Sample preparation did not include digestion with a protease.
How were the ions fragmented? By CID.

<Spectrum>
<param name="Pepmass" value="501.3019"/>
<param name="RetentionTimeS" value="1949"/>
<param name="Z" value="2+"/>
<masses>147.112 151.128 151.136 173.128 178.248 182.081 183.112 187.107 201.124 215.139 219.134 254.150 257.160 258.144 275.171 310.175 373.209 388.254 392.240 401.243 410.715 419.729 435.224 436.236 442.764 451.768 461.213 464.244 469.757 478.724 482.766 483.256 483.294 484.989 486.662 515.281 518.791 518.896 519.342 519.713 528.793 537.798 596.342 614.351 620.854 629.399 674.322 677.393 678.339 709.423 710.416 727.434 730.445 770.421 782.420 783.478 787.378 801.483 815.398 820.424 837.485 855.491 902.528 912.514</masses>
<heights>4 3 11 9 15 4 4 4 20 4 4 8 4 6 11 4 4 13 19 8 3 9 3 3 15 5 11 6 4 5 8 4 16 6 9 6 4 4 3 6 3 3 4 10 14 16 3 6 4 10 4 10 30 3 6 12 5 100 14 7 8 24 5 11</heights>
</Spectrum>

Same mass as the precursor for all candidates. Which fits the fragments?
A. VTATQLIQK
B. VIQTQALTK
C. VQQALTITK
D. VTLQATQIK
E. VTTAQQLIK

Answer: A, VTATQLIQK. Totals of matched b and y ions: 14 for A, 4 for B, 4 for C, 9 for D and 9 for E.

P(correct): 0.99
Peak annotations:
  147.112 y1
  275.171 y2
  388.254 y3
  629.399 y5
  730.445 y6
  801.483 y7
  401.243 y7++
  902.528 y8
  451.768 y8++
  201.124 b2
  373.209 b4
  614.351 b6
  727.434 b7
  855.491 b8
  257.160 y2-H2O
  258.144 y2-NH3
  783.478 y7-H2O
  392.240 y7-H2O++
  442.764 y8-H2O++
  183.112 b2-H2O
  254.150 b3-H2O
  483.256 b5-H2O
  596.342 b6-H2O
  709.423 b7-H2O
  837.485 b8-H2O
  173.128 a2
  483.294 int(QLIQ)